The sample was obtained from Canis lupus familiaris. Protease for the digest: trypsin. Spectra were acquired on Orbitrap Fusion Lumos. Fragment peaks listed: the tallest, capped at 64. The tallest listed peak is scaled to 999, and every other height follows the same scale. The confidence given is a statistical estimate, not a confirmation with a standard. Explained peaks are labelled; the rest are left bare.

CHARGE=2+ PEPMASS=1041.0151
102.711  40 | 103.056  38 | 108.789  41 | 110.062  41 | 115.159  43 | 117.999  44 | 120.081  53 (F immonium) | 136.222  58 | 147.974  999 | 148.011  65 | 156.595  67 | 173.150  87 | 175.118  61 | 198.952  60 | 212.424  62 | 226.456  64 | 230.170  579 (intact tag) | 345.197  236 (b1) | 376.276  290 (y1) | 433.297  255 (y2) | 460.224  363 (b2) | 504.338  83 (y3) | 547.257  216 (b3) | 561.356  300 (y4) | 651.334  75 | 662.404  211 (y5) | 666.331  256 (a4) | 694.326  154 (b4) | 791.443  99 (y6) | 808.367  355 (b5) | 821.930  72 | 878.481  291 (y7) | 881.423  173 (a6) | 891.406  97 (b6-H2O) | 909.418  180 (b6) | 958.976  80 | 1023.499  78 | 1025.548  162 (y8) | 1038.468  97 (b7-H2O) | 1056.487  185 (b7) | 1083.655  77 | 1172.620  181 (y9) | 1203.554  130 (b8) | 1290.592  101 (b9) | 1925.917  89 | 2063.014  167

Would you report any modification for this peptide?
Yes, the peptide carries a TMT 6/10/11-plex tag on the N-terminus and a TMT 6/10/11-plex tag on K15.

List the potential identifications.
(+229.16)-DDSFNTFFSETGAGK(+229.16) (secure)

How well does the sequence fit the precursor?
A theoretical m/z of 1041.0150 puts the error at +0.1 ppm.

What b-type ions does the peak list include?
b1, b2, b3, b4, b5, b6, b7, b8 and b9.

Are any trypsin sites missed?
Missed cleavages: none.